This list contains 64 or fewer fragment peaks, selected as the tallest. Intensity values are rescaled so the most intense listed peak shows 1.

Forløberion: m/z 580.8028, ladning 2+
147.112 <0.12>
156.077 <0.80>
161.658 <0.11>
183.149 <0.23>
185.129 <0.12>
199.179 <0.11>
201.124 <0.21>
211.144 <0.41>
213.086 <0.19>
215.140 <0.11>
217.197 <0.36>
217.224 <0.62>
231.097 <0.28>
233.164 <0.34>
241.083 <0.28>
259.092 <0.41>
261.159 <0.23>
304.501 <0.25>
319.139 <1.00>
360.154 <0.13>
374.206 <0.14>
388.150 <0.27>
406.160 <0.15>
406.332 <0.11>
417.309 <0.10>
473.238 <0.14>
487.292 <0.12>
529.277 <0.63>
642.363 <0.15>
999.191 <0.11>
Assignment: EEFLIPIYH
How sure: almost certain
Runners-up: -
Modified residues: none; Elemental formula: C57H81N11O15; Calculated mass: 1159.5914 Da; Error: -0.3 ppm; Bonds covered: 6 of 8; Neutral mass: 1159.591 Da
Fragment ions:
147.112 <0.12> "none"
156.077 <0.80> "y1"
161.658 <0.11> "none"
183.149 <0.23> "int IP-CO"
185.129 <0.12> "none"
199.179 <0.11> "none"
201.124 <0.21> "none"
211.144 <0.41> "int IP"
213.086 <0.19> "none"
215.140 <0.11> "none"
217.197 <0.36> "none"
217.224 <0.62> "none"
231.097 <0.28> "a2"
233.164 <0.34> "int FL-CO"
241.083 <0.28> "b2-H2O"
259.092 <0.41> "b2"
261.159 <0.23> "int FL"
304.501 <0.25> "none"
319.139 <1.00> "y2"
360.154 <0.13> "none"
374.206 <0.14> "int PIY"
388.150 <0.27> "b3-H2O"
406.160 <0.15> "b3"
406.332 <0.11> "none"
417.309 <0.10> "none"
473.238 <0.14> "none"
487.292 <0.12> "int IPIY"
529.277 <0.63> "y4"
642.363 <0.15> "y5"
999.191 <0.11> "none"

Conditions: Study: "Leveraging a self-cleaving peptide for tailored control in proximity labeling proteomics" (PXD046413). The sample was sourced from Homo sapiens. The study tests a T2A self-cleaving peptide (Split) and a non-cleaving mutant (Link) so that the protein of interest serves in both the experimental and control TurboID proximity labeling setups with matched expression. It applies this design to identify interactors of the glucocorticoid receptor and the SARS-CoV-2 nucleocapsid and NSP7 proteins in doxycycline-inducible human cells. Sample conditions: material: cells; extract: streptavidin pull-down of biotinylated proteins. Cleavage enzyme: trypsin. Data acquired on Q Exactive HF. Fragments with a clear isotope pattern were recalculated as singly charged ions.